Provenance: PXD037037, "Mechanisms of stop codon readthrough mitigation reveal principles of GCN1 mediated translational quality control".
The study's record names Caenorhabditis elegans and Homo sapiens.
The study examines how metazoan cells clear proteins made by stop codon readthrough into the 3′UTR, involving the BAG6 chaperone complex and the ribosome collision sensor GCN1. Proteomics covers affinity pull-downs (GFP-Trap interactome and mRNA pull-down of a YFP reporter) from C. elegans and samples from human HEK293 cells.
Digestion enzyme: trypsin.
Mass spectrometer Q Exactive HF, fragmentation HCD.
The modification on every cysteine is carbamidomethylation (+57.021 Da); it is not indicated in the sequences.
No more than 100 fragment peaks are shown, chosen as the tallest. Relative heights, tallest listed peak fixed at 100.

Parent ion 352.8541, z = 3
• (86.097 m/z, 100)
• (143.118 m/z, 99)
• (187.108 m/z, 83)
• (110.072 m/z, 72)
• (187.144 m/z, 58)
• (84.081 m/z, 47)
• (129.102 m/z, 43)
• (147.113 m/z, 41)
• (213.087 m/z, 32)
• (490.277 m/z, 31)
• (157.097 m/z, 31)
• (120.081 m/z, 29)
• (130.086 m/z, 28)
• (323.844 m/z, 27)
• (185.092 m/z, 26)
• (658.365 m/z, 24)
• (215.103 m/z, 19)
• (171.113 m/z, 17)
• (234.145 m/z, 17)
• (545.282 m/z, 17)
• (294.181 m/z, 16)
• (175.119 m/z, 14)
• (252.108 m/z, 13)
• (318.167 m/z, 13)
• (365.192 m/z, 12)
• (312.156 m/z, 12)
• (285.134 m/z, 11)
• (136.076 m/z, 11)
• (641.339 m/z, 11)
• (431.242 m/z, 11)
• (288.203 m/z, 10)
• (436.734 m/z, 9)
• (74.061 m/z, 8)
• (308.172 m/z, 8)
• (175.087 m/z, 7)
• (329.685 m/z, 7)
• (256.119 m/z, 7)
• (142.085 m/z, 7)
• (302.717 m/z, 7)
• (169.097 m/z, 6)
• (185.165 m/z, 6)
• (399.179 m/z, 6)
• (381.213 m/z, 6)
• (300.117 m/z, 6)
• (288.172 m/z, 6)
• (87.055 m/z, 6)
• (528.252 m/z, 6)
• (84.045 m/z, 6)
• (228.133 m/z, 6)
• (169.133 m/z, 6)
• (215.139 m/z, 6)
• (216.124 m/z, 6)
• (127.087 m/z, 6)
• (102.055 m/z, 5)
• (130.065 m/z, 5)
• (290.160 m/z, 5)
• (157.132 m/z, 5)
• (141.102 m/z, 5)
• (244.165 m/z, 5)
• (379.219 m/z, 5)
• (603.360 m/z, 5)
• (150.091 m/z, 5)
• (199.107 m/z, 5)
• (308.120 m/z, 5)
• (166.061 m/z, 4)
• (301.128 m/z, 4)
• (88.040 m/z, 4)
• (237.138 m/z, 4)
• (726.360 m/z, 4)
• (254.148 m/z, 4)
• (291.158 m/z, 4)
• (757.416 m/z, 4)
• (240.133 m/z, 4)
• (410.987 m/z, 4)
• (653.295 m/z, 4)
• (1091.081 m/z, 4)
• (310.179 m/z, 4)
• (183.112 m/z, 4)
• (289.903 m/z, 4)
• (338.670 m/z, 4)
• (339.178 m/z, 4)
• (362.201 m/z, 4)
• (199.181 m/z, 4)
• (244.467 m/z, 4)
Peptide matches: {"SPDVLNHFK": "99%"}
PTMs: none
Formula: C48H73N13O14
Theoretical neutral mass: 1055.5400 Da
Bond coverage: 8 of 8
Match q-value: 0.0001
From protein: AP-1 complex subunit gamma (apg-1, Q8WQB3)
Peak labels: 74.061 (y(1)++), 84.081 (imm. K-NH3), 86.097 (imm. L/I), 87.055 (imm. N), 88.040 (imm. D), 110.072 (imm. H), 120.081 (imm. F), 129.102 (y(1)-H2O), 130.086 (y(1)-NH3), 147.113 (y(1)), 157.097 (a(2)), 185.092 (b(2)), 216.124 (y(3)++), 294.181 (y(2)), 300.117 (b(3)), 312.156 (internal-PDV), 323.844 (y(8)+++), 329.685 (y(5)++), 365.192 (internal-LNH), 379.219 (y(6)++), 399.179 (internal-NHF), 431.242 (y(3)), 436.734 (y(7)++), 528.252 (y(4)-NH3), 545.282 (y(4)), 641.339 (y(5)-NH3), 658.365 (y(5))